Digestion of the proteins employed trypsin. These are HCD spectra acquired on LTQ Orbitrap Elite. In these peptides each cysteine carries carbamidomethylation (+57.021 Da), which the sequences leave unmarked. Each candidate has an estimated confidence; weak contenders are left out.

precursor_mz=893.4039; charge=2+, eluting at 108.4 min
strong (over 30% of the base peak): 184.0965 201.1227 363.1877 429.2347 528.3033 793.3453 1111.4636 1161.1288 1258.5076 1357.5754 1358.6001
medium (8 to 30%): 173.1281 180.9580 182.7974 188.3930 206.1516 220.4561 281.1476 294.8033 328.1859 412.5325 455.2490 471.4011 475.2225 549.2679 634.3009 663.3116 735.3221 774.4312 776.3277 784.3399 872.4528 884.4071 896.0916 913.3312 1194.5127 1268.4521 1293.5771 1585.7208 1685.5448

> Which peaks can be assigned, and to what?
a2 at 173.1281 | b2 at 201.1227 | VK(+100.02) internal at 328.1859 | y3 at 363.1877 | b3 at 429.2347 | K(+100.02)VM(+15.99) internal at 475.2225 | b4 at 528.3033 | y4 at 549.2679 | y5 at 663.3116 | y12-H2O++ at 784.3399 | y12++ at 793.3453 | precursor-H2O++ at 884.4071 | y9 at 1111.4636 | y10-CH4SO at 1194.5127 | y10 at 1258.5076 | y11-CH4SO at 1293.5771 | y11 at 1357.5754

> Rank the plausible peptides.
1. TVK(+100.02)VM(+15.99)GDEFNWSEK | 0.90

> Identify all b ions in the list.
b2, b3 and b4.

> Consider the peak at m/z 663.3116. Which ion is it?
The ion y5 gives the peak at m/z 663.3116; it corresponds to the last 5 residues (NWSEK), charge 1+.